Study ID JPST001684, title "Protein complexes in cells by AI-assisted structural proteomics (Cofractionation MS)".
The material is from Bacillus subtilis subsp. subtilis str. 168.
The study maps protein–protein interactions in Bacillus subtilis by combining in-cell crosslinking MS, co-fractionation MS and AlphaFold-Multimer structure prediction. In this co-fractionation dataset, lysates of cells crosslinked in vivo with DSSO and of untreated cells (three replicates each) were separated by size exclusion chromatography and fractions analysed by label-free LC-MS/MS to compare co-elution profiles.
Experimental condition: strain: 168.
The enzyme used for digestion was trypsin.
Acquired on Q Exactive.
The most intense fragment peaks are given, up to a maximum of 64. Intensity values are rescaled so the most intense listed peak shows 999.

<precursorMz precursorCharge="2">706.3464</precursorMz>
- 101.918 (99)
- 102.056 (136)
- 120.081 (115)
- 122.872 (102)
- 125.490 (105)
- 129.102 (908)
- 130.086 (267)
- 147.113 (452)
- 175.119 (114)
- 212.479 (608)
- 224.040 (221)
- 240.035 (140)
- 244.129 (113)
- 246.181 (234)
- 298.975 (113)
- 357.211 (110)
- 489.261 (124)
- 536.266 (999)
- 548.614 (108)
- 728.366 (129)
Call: KDQFFEQNEVK
Reliability: 0.90
Mods: none
Calculated monoisotopic mass: 1410.6779 Da
Precursor error: +0.2 ppm
Intensity explained: 50%
Source protein: Dihydrolipoyllysine-residue succinyltransferase component of 2-oxoglutarate dehydrogenase complex (odhB, P16263)
Residues: 232-242
Organism: Bacillus subtilis
Observed mass: 1410.678 Da
Order not fixed by the main ion series: K1-D2, Q3-Q7, N8-E9
Fragment matches: 102.06 Imm-E; 120.08 Imm-F; 129.10 y1-H2O; 130.09 y1-NH3; 147.11 y1; 244.13 b2; 246.18 y2; 357.21 y3-H2O; 489.26 y4; 728.37 y6-H2O